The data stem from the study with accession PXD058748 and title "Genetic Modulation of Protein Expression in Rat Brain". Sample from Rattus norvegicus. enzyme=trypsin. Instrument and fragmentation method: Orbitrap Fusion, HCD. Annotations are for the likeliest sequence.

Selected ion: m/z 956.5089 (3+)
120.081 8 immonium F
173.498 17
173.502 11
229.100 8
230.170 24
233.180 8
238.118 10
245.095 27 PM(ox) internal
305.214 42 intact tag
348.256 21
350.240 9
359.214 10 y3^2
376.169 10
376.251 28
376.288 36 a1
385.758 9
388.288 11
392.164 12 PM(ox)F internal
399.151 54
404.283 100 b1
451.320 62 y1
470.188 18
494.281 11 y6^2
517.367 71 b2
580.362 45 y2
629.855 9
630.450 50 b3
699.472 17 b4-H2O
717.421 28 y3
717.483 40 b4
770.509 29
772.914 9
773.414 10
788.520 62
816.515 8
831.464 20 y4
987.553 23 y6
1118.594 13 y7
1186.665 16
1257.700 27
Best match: (tmtpro)-VIISTPSADAPM(ox)FVMGVNHEK(tmtpro), 85%
Precursor error: -5.9 ppm | Explained intensity: 60% | Source protein: Glyceraldehyde-3-phosphate dehydrogenase (Gapdh, E9PTV9) | Position in protein: 93-113 | Species: Rattus norvegicus | Precursor neutral mass: 2866.505 Da